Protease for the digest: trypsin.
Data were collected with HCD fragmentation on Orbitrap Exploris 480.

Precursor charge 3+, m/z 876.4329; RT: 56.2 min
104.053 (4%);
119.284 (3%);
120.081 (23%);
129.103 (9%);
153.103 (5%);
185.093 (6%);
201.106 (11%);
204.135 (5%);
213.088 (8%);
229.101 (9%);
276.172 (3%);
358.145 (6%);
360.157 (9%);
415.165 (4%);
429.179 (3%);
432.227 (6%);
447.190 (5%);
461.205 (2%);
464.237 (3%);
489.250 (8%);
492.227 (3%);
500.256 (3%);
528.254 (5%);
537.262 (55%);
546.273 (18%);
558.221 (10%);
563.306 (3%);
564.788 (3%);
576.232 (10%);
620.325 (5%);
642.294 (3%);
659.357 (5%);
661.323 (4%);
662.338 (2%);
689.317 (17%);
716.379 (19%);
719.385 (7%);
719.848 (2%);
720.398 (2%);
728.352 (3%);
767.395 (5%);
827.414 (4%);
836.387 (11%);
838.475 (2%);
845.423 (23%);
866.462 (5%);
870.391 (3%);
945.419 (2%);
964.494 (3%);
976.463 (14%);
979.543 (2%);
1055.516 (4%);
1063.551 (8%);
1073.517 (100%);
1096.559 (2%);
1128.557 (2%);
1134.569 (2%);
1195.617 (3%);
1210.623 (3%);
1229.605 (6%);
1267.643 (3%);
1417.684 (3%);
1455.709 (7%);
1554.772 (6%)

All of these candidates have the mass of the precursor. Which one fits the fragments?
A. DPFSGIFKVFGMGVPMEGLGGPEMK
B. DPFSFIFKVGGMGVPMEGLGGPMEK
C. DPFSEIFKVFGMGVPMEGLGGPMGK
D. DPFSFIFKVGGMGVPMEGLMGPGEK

Answer: C, DPFSEIFKVFGMGVPMEGLGGPMGK. b and y ions matched: 5 for A, 5 for B, 24 for C and 5 for D.

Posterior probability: 0.99
Fragment ions: 104.053 (imm(M)), 120.081 (imm(F)), 129.103 (y1-H2O), 185.093 (a2), 201.106 (internal PM-CO), 204.135 (y2), 213.088 (b2), 229.101 (internal PM), 276.172 (internal FK), 358.145 (internal PME), 360.157 (b3), 415.165 (internal PMEG), 429.179 (b4-H2O), 432.227 (y4), 447.190 (b4), 461.205 (internal PFSE), 489.250 (y5), 528.254 (y11-H2O 2+), 537.262 (y11 2+), 546.273 (y6), 558.221 (b5-H2O), 576.232 (b5), 659.357 (y7), 661.323 (a6), 689.317 (b6), 716.379 (y8), 719.848 (b13-NH3 2+), 728.352 (b13 2+), 827.414 (y9-H2O), 836.387 (b7), 845.423 (y9), 976.463 (y10), 1055.516 (y11-H2O), 1063.551 (b9), 1073.517 (y11), 1134.569 (y22 2+), 1210.623 (b10), 1229.605 (y13), 1267.643 (b11), 1455.709 (b13), 1554.772 (b14)